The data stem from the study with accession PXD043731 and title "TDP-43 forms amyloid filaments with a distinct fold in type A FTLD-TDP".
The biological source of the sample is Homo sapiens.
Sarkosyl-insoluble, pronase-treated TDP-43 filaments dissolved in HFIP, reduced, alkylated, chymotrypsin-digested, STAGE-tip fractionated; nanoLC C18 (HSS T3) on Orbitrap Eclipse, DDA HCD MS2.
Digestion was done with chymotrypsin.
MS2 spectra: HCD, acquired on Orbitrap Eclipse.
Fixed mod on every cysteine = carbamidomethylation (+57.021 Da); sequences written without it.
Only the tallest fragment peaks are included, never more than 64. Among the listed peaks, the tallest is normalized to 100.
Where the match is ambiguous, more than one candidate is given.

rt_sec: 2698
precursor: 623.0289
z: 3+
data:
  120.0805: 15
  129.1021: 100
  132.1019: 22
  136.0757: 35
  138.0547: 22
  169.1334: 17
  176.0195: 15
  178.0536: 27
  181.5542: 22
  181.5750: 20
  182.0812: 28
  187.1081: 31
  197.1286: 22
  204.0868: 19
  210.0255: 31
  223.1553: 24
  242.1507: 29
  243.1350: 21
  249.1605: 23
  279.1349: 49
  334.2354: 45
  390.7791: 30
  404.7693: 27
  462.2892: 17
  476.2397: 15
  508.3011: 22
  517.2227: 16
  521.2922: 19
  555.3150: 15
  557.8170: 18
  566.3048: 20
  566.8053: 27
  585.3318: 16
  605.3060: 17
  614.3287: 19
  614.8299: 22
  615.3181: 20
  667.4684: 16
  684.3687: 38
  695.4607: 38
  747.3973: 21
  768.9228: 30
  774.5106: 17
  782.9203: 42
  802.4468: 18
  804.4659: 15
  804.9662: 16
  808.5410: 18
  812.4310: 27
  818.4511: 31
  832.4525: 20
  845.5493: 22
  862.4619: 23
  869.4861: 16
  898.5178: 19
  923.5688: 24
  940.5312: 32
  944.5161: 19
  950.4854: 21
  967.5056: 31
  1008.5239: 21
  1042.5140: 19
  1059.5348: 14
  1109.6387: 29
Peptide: IKRTPVIDADKPVSSQL
Probability: 90%
Not ruled out: none
PTMs: none | Formula: C82H143N23O26 | Calculated mass: 1866.0575 Da | Precursor error: +4.0 ppm | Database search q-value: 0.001 | From protein: Cytoplasmic dynein 1 heavy chain 1 (DYNC1H1, Q14204) | Protein positions: 119-135 | Protein's organism: Homo sapiens | Order not fixed by the main ion series: K2-V6, A9-D10, K11-S15
Annotated peaks:
ion	m/z
y1+	132.1019
y2-H2O+	242.1507
y2-NH3+	243.1350
b7++	404.7693
b8++	462.2892
b10++	555.3150
y16+++	585.3318
b6+	695.4607
b15++	804.4659
b15++ isotope	804.9662
b7+	808.5410
b8+	923.5688
y9+	944.5161
y10-NH3+	1042.5140
y10+	1059.5348
b10+	1109.6387